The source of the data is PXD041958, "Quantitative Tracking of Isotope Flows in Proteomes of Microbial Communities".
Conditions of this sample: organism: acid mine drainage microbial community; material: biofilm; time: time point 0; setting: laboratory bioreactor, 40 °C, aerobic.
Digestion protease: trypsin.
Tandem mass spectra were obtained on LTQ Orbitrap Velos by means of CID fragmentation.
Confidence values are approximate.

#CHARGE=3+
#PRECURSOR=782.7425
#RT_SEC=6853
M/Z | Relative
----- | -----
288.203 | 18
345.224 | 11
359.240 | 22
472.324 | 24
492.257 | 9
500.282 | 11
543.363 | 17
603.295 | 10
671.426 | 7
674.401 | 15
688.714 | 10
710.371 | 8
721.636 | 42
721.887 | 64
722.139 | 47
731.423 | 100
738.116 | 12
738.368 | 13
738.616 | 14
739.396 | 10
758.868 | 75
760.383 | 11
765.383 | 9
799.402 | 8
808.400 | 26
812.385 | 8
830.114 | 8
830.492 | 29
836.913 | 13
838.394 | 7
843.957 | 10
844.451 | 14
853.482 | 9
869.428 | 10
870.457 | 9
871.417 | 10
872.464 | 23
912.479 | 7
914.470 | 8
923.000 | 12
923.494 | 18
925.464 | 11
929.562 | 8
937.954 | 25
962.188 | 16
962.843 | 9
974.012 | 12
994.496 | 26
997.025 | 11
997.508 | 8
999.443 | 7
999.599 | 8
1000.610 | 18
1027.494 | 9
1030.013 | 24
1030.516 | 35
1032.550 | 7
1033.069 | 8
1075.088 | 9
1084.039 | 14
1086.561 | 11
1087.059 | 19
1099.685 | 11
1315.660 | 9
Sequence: GIETTTGPLGQ(deam)GFANAVGMALALR, more likely than not, 65%; GIETTTGPLGQGFAN(deam)AVGMALALR, less likely, 25%
Neutral mass: 2345.206 Da
Peak annotations for the leading candidate:
- y2, 288.203
- y3, 359.240
- y4, 472.324
- y5, 543.363
- y6, 674.401
- y7, 731.423
- y8, 830.492
- y14++, 710.371
- y17++, 843.957
- y18++, 872.464
- b6, 603.295
- b9, 870.457
- y19-NH3++, 914.470